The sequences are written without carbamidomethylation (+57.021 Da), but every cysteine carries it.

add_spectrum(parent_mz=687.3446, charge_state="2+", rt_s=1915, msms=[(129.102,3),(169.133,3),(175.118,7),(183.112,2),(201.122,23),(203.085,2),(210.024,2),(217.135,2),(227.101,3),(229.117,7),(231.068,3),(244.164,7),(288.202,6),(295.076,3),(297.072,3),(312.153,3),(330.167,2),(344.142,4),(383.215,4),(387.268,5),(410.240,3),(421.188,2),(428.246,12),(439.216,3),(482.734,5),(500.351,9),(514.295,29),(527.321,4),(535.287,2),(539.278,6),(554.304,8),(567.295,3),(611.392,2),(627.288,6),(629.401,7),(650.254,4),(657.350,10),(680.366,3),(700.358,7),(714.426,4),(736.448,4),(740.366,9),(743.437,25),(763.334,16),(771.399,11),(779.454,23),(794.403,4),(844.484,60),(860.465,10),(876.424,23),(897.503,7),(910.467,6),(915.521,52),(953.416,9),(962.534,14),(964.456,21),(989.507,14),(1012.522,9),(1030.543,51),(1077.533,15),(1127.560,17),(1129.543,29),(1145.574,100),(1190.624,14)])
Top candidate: DLDDATNELVIR
Conf.: secure
Modifications: none; Formula: C57H96N16O23; Calculated mass: 1372.6834 Da; Precursor mass error: -6.4 ppm; Explained intensity: 50%; Bonds covered: 10 of 11; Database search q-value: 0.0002; Measured neutral mass: 1372.675 Da
Fragment annotation: 175.118 [y1]; 201.122 [a2]; 229.117 [b2]; 288.202 [y2]; 344.142 [b3]; 387.268 [y3]; 500.351 [y4]; 629.401 [y5]; 743.437 [y6]; 844.484 [y7]; 897.503 [y8-H2O]; 915.521 [y8]; 1030.543 [y9]; 1127.560 [y10-H2O]; 1145.574 [y10]

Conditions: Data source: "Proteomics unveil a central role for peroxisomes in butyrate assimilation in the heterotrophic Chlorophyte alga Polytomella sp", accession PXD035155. Sample from Polytomella sp. SAG 198.80. Total cell proteins stacked in 12% SDS-PAGE, in-gel trypsin digestion; nanoLC-MS/MS on Ultimate 3000 RSLCnano with C18 column (80 min gradient) and Q Exactive HF; label-free MS1 quantification. Sample conditions: strain: SAG 198.80; material: cells; medium: HAP medium with acetate (1 gC/L); time: exponential growth phase. Peptides were produced with trypsin as the protease. Instrument used: Q Exactive HF.